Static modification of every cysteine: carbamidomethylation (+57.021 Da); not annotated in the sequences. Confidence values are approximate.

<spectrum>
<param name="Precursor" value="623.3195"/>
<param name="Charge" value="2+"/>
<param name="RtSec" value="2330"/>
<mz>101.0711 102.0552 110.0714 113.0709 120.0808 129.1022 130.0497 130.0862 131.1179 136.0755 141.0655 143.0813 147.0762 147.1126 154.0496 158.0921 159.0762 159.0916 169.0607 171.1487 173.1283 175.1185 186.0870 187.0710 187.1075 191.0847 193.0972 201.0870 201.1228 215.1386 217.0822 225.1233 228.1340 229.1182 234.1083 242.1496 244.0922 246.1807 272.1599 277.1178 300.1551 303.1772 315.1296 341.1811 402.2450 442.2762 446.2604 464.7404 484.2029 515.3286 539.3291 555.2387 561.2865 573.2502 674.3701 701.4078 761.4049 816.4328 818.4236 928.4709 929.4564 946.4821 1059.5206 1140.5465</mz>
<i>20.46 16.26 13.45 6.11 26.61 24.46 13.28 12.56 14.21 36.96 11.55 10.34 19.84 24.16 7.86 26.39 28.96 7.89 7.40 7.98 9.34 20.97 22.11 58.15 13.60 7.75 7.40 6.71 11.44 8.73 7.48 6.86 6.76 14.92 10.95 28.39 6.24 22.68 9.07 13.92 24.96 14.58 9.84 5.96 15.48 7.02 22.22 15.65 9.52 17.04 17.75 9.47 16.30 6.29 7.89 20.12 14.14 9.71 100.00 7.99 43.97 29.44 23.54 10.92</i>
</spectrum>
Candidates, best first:
  DALQGSLDAEVK (prob. 0.99)
Molecular formula: C52H88N14O21
Error: -0.3 ppm
Matched intensity: 58%
From protein: Myosin heavy chain, striated muscle-like isoform X1 (LOC116299520, A0A6P8IE54)
Peptide ends: one end was not made by the enzyme
Peak labels:
ion	m/z
imm. Q	101.0711
imm. E	102.0552
y(1)-H2O	129.1022
y(1)-NH3	130.0862
y(1)	147.1126
int QG-CO	158.0921
a(2)	159.0762
b(2)-H2O	169.0607
int SL-CO	173.1283
int QG	186.0870
b(2)	187.0710
int AE	201.0870
int SL	201.1228
int LD	229.1182
int LQ	242.1496
y(2)	246.1807
a(3)	272.1599
b(3)	300.1551
y(4)	446.2604
y(9)-H2O++	464.7404
b(6)-NH3	555.2387
y(5)	561.2865
y(6)	674.3701
y(7)	761.4049
y(8)	818.4236
y(9)-H2O	928.4709
y(9)-NH3	929.4564
y(9)	946.4821

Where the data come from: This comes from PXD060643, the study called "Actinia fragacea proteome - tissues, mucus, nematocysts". Species sampled: Actinia fragacea. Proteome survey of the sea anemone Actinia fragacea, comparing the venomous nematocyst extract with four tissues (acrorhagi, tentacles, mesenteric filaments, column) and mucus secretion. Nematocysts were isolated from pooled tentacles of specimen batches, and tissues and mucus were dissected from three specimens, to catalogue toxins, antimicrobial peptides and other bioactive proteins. Experimental condition: extract: SDT buffer protein extract, trypsin digest. Digest: trypsin. Source instrument: Q Exactive HF.